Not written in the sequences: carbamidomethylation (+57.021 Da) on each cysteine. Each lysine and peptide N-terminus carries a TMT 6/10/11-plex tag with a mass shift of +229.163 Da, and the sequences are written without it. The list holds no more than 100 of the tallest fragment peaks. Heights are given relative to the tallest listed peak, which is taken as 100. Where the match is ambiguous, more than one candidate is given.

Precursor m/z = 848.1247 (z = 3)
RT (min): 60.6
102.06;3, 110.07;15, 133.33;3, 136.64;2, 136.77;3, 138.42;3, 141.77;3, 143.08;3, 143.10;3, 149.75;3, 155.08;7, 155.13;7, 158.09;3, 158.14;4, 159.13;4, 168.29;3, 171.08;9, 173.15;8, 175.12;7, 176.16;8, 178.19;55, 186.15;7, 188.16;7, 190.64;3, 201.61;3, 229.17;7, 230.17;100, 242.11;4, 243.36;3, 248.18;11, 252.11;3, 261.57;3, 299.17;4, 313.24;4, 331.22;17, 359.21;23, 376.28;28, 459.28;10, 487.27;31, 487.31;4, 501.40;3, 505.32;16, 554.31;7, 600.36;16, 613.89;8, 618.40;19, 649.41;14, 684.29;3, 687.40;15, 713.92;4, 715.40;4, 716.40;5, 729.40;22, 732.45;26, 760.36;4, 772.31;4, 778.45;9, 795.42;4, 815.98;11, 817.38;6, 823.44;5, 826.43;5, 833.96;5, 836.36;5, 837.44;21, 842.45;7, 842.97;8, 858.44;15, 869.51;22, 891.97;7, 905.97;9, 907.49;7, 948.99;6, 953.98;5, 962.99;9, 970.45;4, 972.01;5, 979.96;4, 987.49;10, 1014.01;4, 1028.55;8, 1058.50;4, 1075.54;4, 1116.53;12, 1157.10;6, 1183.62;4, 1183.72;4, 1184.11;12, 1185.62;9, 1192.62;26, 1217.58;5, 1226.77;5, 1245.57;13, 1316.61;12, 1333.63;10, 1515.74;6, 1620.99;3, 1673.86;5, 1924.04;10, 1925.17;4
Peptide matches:
- EQLEEEEEAKHNLEK	near certain, 99%
Modified residues: only the fixed ones
Elemental formula: C101[13C]12H183N24[15N]3O38
Mass error: -0.3 ppm
Bond coverage: 14 of 14
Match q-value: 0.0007
Species: Homo sapiens
Order not shown by the fragments: none
Annotation: 376.28: y1 | 505.32: y2 | 618.40: y3 | 732.45: y4 | 869.51: y5 | 1226.77: y6 | 613.89: y6^2 | 649.41: y7^2 | 713.92: y8^2 | 778.45: y9^2 | 842.97: y10^2 | 907.49: y11^2 | 972.01: y12^2 | 1028.55: y13^2 | 359.21: b1 | 487.27: b2 | 600.36: b3 | 729.40: b4 | 858.44: b5 | 987.49: b6 | 1116.53: b7 | 1245.57: b8 | 1316.61: b9 | 1673.86: b10 | 837.44: b10^2 | 905.97: b11^2 | 962.99: b12^2 | 487.31: y2-18 | 833.96: y10-18^2 | 970.45: b6-17 | 953.98: b12-18^2 | 1075.54: b14-17^2 | 331.22: a1 | 459.28: a2 | 1217.58: a8 | 842.45: precursor-17^3 | 252.11: int HN | 102.06: immonium E | 110.07: immonium H | 230.17: cleaved tag

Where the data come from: The material is from Homo sapiens. The peptides result from digestion with trypsin. For these measurements the instrument was Q Exactive and fragmentation was done by HCD.